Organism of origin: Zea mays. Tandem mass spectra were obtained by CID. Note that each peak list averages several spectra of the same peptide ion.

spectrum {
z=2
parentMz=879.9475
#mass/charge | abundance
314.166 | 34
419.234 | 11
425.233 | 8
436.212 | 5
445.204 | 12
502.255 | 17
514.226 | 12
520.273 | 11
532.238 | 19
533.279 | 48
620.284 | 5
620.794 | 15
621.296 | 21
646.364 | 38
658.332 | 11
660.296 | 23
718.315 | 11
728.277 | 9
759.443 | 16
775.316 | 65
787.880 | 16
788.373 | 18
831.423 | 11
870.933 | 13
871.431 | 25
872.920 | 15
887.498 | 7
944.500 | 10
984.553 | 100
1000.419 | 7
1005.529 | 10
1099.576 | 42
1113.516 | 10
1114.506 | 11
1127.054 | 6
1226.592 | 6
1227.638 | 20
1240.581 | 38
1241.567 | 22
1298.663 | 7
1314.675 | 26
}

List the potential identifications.
LAEMSQDPQLLNMIR
Posterior probability: 99%

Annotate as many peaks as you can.
984.553 [y8] | 775.316 [b7] | 533.279 [y4] | 1099.576 [y9] | 646.364 [y5] | 314.166 [b3] | 1314.675 [y11] | 871.431 [precursor-NH3 2+] | 660.296 [b6] | 1227.638 [y10] | 532.238 [b5] | 788.373 [y13 2+ iso1] | 759.443 [y6] | 787.880 [y13 2+] | 870.933 [precursor-H2O 2+] | 445.204 [b4] | 514.226 [b5-H2O] | 419.234 [y3] | 1114.506 [b10 iso1] | 1113.516 [b10] | 887.498 [y7] | 1000.419 [b9] | 1226.592 [b11]

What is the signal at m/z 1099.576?
The identity of the m/z 1099.576 peak is y9: the last 9 residues (DPQLLNMIR), charge 1+.

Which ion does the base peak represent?
m/z 984.553 corresponds to y8, i.e. the last 8 residues (PQLLNMIR), charge 1+.

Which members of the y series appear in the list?
y3, y4, y5, y6, y7, y8, y9, y10, y11 and y13.